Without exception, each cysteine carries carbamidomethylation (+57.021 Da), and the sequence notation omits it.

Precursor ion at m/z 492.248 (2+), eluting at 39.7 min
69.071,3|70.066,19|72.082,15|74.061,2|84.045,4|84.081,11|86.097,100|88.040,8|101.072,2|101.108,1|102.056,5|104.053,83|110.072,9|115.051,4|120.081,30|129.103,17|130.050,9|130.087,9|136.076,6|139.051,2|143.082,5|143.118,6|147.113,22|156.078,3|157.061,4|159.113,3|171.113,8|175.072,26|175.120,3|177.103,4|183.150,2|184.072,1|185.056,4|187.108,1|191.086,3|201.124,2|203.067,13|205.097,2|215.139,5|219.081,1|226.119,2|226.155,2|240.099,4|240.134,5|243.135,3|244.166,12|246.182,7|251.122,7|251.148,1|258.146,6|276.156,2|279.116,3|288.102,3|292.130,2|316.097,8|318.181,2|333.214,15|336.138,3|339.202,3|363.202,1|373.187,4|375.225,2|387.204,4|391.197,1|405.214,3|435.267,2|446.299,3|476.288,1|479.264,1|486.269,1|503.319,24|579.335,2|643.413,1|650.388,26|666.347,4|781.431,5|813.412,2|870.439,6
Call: DSMFGISVK
Reliability: high, 99%
Modifications: none
Elemental formula: C43H70N10O14S
Monoisotopic mass: 982.4794 Da
Organism: Mus musculus
Observed mass: 982.481 Da
Assigned peaks: imm(V) at 72.082 | imm(K-NH3) at 84.081 | imm(L/I) at 86.097 | a1+ at 88.040 | imm(K) at 101.108 | imm(M) at 104.053 | imm(F) at 120.081 | y1-H2O+ at 129.103 | y1-NH3+ at 130.087 | int(GI-CO) at 143.118 | y1+ at 147.113 | int(SV-CO) at 159.113 | int(GI) at 171.113 | a2+ at 175.072 | int(FG-CO) at 177.103 | b2-H2O+ at 185.056 | int(SV) at 187.108 | int(SM-CO) at 191.086 | int(IS) at 201.124 | b2+ at 203.067 | int(FG) at 205.097 | y4-NH3++ at 215.139 | int(SM) at 219.081 | int(GIS-H2O) at 240.134 | y2+ at 246.182 | int(MF-CO) at 251.122 | int(GIS) at 258.146 | int(MF) at 279.116 | b3-H2O+ at 316.097 | int(FGI) at 318.181 | y3+ at 333.214 | int(MFG) at 336.138 | int(FGIS) at 405.214 | y4+ at 446.299 | y5+ at 503.319 | y6+ at 650.388 | y7+ at 781.431

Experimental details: The material is from Mus musculus. Proteins were proteolysed with trypsin. For these measurements the instrument was Q Exactive.